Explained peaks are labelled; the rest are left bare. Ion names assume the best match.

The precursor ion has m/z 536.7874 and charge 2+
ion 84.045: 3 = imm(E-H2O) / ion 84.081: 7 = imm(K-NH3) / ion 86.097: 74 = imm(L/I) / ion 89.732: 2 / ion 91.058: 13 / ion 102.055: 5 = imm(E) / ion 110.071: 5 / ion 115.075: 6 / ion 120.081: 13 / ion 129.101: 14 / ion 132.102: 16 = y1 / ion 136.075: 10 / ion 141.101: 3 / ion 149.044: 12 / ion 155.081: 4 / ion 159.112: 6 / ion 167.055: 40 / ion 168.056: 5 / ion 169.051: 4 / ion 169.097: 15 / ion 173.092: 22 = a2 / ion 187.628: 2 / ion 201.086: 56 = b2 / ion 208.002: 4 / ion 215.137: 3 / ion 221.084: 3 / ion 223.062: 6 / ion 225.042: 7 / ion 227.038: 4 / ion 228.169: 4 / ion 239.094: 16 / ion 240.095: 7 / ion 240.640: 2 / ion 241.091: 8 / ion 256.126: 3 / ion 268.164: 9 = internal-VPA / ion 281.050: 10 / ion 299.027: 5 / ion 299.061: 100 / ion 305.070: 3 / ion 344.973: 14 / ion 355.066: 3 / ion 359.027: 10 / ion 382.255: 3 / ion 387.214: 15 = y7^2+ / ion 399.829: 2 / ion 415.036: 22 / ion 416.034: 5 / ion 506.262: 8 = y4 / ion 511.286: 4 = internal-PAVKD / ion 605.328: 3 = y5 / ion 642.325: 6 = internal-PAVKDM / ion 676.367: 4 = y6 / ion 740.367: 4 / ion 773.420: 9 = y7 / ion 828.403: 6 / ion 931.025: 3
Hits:
1) AEVPAVKDML (confidence 99%)
PTMs: none | Species: Homo sapiens | Order not fixed by the main ion series: A1-E2, K7-M9

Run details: Sample source (organism): Homo sapiens. The sample: material: kidney tumour tissue; clinical group: renal cell carcinoma; extract: HLA class I immunopeptides (W6/32 immunoprecipitation); fraction: 4. No protease step here; the peptides were measured undigested. These spectra were measured on Q Exactive HF.